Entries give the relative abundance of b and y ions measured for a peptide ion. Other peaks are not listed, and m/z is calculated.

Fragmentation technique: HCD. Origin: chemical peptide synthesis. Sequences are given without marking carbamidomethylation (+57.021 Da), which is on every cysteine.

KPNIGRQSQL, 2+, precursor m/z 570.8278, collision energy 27
(132.102 2) = y1
(226.155 15) = b2
(453.282 5) = b4
(505.281 26) = b9 2+
(506.780 66) = y9 2+
(688.374 32) = y6
(801.458 20) = y7
(915.501 44) = y8
(1012.553 100) = y9

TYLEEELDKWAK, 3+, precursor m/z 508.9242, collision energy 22
(147.113 1) = y1
(218.150 1) = y2
(265.118 17) = b2
(266.666 1) = y4 2+
(324.179 1) = y5 2+
(378.202 1) = b3
(380.721 1) = y6 2+
(404.229 1) = y3
(445.243 1) = y7 2+
(507.245 1) = b4
(509.764 3) = y8 2+
(532.324 1) = y4
(561.272 1) = b9 2+
(574.285 11) = y9 2+
(630.827 100) = y10 2+
(636.288 1) = b5
(647.351 1) = y5
(654.311 1) = b10 2+
(712.359 10) = y11 2+
(760.435 1) = y6
(765.330 1) = b6
(889.478 1) = y7
(1018.520 1) = y8

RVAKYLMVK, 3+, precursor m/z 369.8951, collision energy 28
(147.113 87) = y1
(246.181 50) = y2
(256.177 18) = b2
(309.690 33) = b5 2+
(327.214 59) = b3
(366.232 24) = b6 2+
(377.222 57) = y3
(426.754 9) = y7 2+
(431.752 5) = b7 2+
(455.309 100) = b4
(481.286 3) = b8 2+
(490.306 68) = y4
(618.372 14) = b5
(653.369 35) = y5
(731.456 8) = b6
(862.497 8) = b7

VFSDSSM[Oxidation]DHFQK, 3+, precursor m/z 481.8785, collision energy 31
(147.113 42) = y1
(247.144 29) = b2
(275.171 12) = y2
(334.176 7) = b3
(422.240 15) = y3
(454.700 8) = y7 2+
(498.216 45) = y8 2+
(555.730 19) = y9 2+
(559.299 12) = y4
(599.246 100) = y10 2+
(672.780 39) = y11 2+
(674.326 13) = y5
(821.361 6) = y6
(908.393 12) = y7
(995.425 13) = y8
(1110.452 4) = y9
(1197.484 4) = y10

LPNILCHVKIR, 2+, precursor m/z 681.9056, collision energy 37
(175.119 91) = y1
(211.144 31) = b2
(325.187 100) = b3
(416.298 23) = y3
(438.271 18) = b4
(515.366 26) = y4
(625.364 64) = y10 2+
(652.425 46) = y5
(812.456 90) = y6
(848.445 21) = b7
(925.540 100) = y7
(1038.624 45) = y8
(1152.667 53) = y9

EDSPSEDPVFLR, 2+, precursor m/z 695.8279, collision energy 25
(175.119 7) = y1
(245.077 10) = b2
(288.203 8) = y2
(332.109 8) = b3
(373.713 1) = y6 2+
(429.162 14) = b4
(435.271 12) = y3
(438.235 1) = y7 2+
(481.751 1) = y8 2+
(516.194 4) = b5
(530.277 100) = y9 2+
(534.340 2) = y4
(573.793 36) = y10 2+
(631.393 45) = y5
(645.236 2) = b6
(746.420 22) = y6
(760.263 2) = b7
(857.316 1) = b8
(875.462 10) = y7
(956.384 1) = b9
(962.494 12) = y8
(1059.547 20) = y9
(1103.453 1) = b10
(1146.579 4) = y10
(1216.537 1) = b11
(1261.606 1) = y11

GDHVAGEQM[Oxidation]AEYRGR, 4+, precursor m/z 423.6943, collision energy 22
(240.614 4) = b5 2+
(269.124 3) = b6 2+
(276.156 15) = y4 2+
(300.145 4) = y7 3+
(310.115 9) = b3
(333.646 14) = b7 2+
(340.677 10) = y5 2+
(342.831 16) = y8 3+
(376.196 65) = y6 2+
(385.845 2) = y9 3+
(397.675 12) = b8 2+
(404.852 2) = y10 3+
(409.183 13) = b4
(428.531 2) = y11 3+
(449.714 100) = y7 2+
(471.193 7) = b9 2+
(480.220 19) = b5
(506.711 1) = b10 2+
(513.743 52) = y8 2+
(537.242 18) = b6
(578.264 4) = y9 2+
(606.775 5) = y10 2+
(666.284 19) = b7
(794.343 3) = b8

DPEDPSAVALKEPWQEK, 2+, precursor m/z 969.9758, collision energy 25
(147.113 2) = y1
(213.087 3) = b2
(276.155 6) = y2
(342.130 9) = b3
(404.214 3) = y3
(457.157 25) = b4
(554.209 3) = b5
(641.241 2) = b6
(687.346 20) = y5
(712.278 6) = b7
(741.901 76) = y13 2+
(799.415 11) = y14 2+
(811.347 12) = b8
(816.389 11) = y6
(832.402 2) = b15 2+
(863.936 6) = y15 2+
(882.384 8) = b9
(896.923 3) = b16 2+
(912.462 100) = y16 2+
(944.484 10) = y7
(995.468 5) = b10
(1057.568 7) = y8
(1123.563 2) = b11
(1128.605 18) = y9
(1227.673 7) = y10
(1252.606 8) = b12
(1298.710 3) = y11
(1385.742 2) = y12
(1482.795 17) = y13
(1535.738 2) = b14
(1792.839 1) = b16

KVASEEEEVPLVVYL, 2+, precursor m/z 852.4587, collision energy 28
(132.102 1) = y1
(228.171 3) = b2
(295.165 100) = y2
(299.208 2) = b3
(386.240 1) = b4
(394.234 13) = y3
(451.709 1) = b8 2+
(493.302 2) = y4
(501.243 10) = b9 2+
(515.282 2) = b5
(549.769 50) = b10 2+
(606.311 60) = b11 2+
(644.325 3) = b6
(655.846 80) = b12 2+
(703.439 20) = y6
(705.380 19) = b13 2+
(773.368 3) = b7
(786.911 3) = b14 2+
(802.507 2) = y7
(902.410 11) = b8
(1001.479 86) = b9
(1211.615 35) = b11
(1310.684 38) = b12
(1409.752 24) = b13

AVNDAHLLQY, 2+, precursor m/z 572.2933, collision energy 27
(171.113 63) = b2
(182.081 65) = y1
(285.156 8) = b3
(310.140 23) = y2
(361.185 4) = b7 2+
(400.183 5) = b4
(417.727 5) = b8 2+
(423.224 2) = y3
(471.220 1) = b5
(481.756 9) = b9 2+
(487.241 2) = y8 2+
(536.308 1) = y4
(536.775 2) = y9 2+
(608.279 16) = b6
(673.367 7) = y5
(721.363 43) = b7
(744.404 11) = y6
(834.447 85) = b8
(859.431 15) = y7
(962.505 64) = b9
(973.474 100) = y8
(1072.542 2) = y9

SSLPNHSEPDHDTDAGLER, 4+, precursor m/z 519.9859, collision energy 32
(175.071 27) = b2
(175.119 26) = y1
(304.162 14) = y2
(417.246 7) = y3
(474.267 27) = y4
(507.236 25) = y9 2+
(526.897 19) = y14 3+
(545.304 48) = y5
(554.233 7) = b16 3+
(564.912 11) = y15 3+
(591.927 39) = b17 3+
(597.263 100) = y16 3+
(601.265 21) = b11 2+
(613.276 32) = y11 2+
(634.957 38) = y17 3+
(660.331 52) = y6
(663.968 10) = y18 3+
(721.313 24) = y13 2+
(761.379 27) = y7
(789.843 28) = y14 2+
(846.864 13) = y15 2+
(876.406 30) = y8

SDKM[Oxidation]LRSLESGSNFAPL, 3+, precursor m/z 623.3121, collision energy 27
(132.102 3) = y1
(203.066 1) = b2
(229.155 100) = y2
(300.192 3) = y3
(331.161 1) = b3
(538.774 1) = b9 2+
(610.801 1) = b11 2+
(654.317 2) = b12 2+
(705.357 1) = y7
(711.338 19) = b13 2+
(747.382 2) = b6
(784.872 11) = b14 2+
(820.391 14) = b15 2+
(834.414 1) = b7
(947.498 1) = b8
(1076.541 2) = b9
(1163.573 1) = b10
(1307.626 1) = b12
(1421.669 1) = b13

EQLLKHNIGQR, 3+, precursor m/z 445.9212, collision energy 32
(175.119 18) = y1
(237.145 1) = y4 2+
(258.108 17) = b2
(303.178 7) = y2
(360.199 100) = y3
(362.696 92) = y6 2+
(371.193 4) = b3
(426.744 60) = y7 2+
(473.283 46) = y4
(483.286 49) = y8 2+
(488.782 4) = b8 2+
(539.828 52) = y9 2+
(587.326 90) = y5
(603.857 3) = y10 2+
(724.385 83) = y6
(852.480 16) = y7
(863.473 1) = b7
(965.564 2) = y8
(976.557 1) = b8